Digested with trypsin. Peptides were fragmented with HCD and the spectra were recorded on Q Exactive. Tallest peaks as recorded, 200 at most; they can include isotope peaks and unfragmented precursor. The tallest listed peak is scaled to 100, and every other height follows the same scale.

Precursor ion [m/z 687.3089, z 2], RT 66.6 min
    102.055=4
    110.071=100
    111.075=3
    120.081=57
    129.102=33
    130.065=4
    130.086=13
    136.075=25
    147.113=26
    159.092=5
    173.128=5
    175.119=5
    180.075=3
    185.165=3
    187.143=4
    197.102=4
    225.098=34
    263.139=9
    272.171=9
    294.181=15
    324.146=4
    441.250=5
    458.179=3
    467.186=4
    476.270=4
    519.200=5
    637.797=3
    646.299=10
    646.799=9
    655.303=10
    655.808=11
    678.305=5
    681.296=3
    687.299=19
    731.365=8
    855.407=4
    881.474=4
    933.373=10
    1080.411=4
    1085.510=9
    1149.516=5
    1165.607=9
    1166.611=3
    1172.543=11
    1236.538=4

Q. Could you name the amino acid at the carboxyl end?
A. Lysine, K.

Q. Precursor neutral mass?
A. Subtract 1.00728 from the m/z and multiply the result by 2: 1372.603 Da.

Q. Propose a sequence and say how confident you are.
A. HSFM[+15.9949]WNNFFK
Confidence: 0.99

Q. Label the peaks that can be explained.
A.
110.07 imm H
111.08 imm H 13C
120.08 imm F
129.10 y1-H2O
130.09 y1-NH3
147.11 y1
159.09 imm W
197.10 a2
225.10 b2
294.18 y2
441.25 y3
458.18 b7-H2O^2
467.19 b7^2
519.20 b4
678.31 p-H2O^2
855.41 y6
933.37 b7
1149.52 y8
1172.54 y9-CH4SO
1236.54 y9

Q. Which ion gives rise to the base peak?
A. m/z 110.071 represents imm H, namely the immonium ion of histidine.

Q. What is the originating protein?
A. Glucosamine-6-phosphate deaminase 1 (Gnpda1, O88958), residues 86 to 95.